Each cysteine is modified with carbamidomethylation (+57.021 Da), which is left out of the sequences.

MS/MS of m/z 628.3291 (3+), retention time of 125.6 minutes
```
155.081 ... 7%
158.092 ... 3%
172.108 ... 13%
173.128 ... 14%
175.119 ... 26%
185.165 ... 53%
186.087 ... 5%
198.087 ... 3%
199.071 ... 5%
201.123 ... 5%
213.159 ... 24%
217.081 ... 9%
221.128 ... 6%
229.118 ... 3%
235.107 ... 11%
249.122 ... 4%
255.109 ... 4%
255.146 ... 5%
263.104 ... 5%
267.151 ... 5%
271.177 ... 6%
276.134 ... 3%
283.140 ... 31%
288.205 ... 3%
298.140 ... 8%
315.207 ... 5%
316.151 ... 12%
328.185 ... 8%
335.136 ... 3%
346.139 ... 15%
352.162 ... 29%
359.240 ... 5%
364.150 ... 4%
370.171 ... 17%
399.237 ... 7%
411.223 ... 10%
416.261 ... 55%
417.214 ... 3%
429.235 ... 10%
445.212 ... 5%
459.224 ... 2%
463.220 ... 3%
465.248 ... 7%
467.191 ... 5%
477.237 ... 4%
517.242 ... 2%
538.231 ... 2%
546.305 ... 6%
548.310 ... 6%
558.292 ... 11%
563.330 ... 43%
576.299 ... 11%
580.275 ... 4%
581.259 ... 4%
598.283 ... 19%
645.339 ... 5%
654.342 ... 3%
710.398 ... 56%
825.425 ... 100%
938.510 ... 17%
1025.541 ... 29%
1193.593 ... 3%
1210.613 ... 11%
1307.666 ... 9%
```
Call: LVDTFPGQSIDFFGALR
Assignment confidence: possible
Not ruled out: IVDTFPGQSIDFFGALR [possible]
The sequence fits with Ile and with Leu.
Precursor neutral mass: 1881.965 Da
Peak assignments for the first candidate: y1 175.12, y2 288.21, y3 359.24, y4 416.26, y5 563.33, y6 710.40, y7 825.43, y8 938.51, y9 1025.54, y11 1210.61, y12 1307.67, y12^2+ 654.34, b2 213.16, b3 328.19, b4 429.24, b5 576.30, y1-NH3 158.09, y2-NH3 271.18, y4-NH3 399.24, y5-NH3 546.31, y11-NH3 1193.59, y12-H2O^2+ 645.34, b4-H2O 411.22, b5-H2O 558.29, a2 185.17, a5 548.31, internal PG 155.08, internal SI-CO 173.13, internal GQ 186.09, internal DT-H2O 199.07, internal SI 201.12, internal DT 217.08, internal TF-CO 221.13, internal ID 229.12, internal DF-CO 235.11, internal TF 249.12, internal DF 263.10, internal FGA 276.13, internal PGQ 283.14, internal VDT-H2O 298.14, internal VDT 316.15, internal DTF-H2O 346.14, internal DTF 364.15, internal PGQS 370.17, internal VDTF 463.22, internal DFFG 467.19, internal PGQSID 598.28

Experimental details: Species: Glycine max. Experimental condition: material: leaf; setting: growth chamber, vermiculite; time: 28 days after planting. The proteins underwent trypsin digestion. MS instrument: Q Exactive HF.